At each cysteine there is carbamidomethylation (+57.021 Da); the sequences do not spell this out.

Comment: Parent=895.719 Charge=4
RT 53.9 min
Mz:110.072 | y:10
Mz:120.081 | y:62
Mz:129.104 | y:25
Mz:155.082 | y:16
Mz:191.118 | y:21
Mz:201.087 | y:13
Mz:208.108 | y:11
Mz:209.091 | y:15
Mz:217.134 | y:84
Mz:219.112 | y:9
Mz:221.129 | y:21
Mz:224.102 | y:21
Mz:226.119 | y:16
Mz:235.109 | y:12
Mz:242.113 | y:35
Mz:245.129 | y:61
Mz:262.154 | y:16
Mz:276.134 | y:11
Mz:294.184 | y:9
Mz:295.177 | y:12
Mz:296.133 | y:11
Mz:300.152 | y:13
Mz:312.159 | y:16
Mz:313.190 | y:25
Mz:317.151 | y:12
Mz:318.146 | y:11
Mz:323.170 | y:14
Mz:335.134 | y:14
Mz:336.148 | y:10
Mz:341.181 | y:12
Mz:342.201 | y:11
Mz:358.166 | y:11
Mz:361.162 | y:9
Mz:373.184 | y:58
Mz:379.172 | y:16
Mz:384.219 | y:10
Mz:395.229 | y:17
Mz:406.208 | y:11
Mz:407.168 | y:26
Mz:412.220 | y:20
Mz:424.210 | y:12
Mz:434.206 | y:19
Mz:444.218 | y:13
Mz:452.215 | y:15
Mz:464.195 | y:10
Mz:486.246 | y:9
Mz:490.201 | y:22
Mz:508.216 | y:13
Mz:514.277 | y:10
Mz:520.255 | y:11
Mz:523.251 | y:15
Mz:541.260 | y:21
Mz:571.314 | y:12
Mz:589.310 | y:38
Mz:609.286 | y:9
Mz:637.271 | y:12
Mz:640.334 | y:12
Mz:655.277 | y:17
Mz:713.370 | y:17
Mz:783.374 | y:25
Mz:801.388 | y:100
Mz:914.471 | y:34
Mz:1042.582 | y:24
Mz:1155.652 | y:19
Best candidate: AFPFQPGSVAEVTFSFNKEDLLIKLPDGHTFK
Confidence in the match: 90%
Molecular formula: C169H251N39O47; Explained intensity: 45%; Cleavages seen: 8 of 31; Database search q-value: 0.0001; Protein: Galectin (LGALS1, G1TPZ1); Protein positions: 76-107; Organism: Oryctolagus cuniculus; Order taken from the database: A1-F2, P3-L22, P26-D27, G28-H29, F31-K32
Peaks accounted for:
  801.388 y7
  120.081 Imm-F
  589.310 y5
  242.113 int(PGS)
  914.471 y8
  407.168 int(PDGH)
  129.104 y1-H2O
  783.374 y7-H2O
  1042.582 y9
  541.260 int(PGSVAE)
  191.118 a2
  224.102 int(PGS-H2O)
  412.220 int(PGSVA)
  1155.652 y10
  395.229 y3
  508.216 int(PDGHT)
  341.181 int(PGSV)
  520.255 int(FPFQ)
  342.201 int(DLL)
  296.133 int(GHT)
  110.072 Imm-H
  514.277 y4-H2O
  294.184 y2
  219.112 b2

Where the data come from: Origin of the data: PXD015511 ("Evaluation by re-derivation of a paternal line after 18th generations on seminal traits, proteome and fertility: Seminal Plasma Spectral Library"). The analysed material came from Oryctolagus cuniculus. The sample: strain: paternal line R; material: seminal plasma; extract: 1D SDS-PAGE gel slices, in-gel trypsin digest. Proteins were digested with trypsin. Instrument: TripleTOF 5600.